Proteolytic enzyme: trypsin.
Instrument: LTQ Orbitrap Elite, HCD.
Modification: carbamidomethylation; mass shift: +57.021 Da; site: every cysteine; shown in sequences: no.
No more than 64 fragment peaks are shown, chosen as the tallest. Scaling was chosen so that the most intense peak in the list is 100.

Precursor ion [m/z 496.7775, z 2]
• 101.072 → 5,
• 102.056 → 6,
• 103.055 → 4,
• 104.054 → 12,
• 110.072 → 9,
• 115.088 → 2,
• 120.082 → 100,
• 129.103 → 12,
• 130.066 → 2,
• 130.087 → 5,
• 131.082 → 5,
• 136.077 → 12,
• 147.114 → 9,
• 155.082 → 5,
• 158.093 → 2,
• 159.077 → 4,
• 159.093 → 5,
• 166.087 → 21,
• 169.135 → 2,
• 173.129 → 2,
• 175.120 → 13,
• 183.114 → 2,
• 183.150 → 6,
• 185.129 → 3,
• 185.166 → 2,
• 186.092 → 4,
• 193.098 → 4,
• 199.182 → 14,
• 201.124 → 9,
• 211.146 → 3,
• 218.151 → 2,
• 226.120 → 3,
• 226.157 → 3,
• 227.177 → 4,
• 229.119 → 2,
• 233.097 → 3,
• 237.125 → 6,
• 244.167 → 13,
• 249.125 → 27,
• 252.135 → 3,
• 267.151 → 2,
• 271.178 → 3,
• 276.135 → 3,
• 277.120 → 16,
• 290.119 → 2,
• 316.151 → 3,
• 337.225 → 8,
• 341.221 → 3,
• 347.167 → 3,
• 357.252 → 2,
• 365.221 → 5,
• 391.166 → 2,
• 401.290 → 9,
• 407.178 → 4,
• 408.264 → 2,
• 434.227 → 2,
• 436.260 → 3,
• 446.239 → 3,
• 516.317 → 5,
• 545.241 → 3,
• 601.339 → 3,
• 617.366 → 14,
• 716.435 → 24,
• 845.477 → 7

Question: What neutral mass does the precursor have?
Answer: It is 991.540 Da, since (m/z − 1.00728) × 2 gives that value.

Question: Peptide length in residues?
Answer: The peptide is 8 residues long.

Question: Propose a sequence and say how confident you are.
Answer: FEVTDILR (very high)

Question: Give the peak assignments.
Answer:
imm. F 120.082
a2 249.125
y6 716.435
b2 277.120
internal IL-CO 199.182
y5 617.366
y1 175.120
internal VT 201.124
y3 401.290
y7 845.477
imm. E 102.056
y4 516.317
internal IL 227.177
y2-NH3 271.178
internal VTD 316.151
internal VT-H2O 183.114
y1-NH3 158.093
internal VT-CO 173.129
internal EV 229.119

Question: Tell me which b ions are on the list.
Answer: b2.

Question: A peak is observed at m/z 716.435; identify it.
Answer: m/z 716.435: y6, the last 6 residues (VTDILR), charge 1+.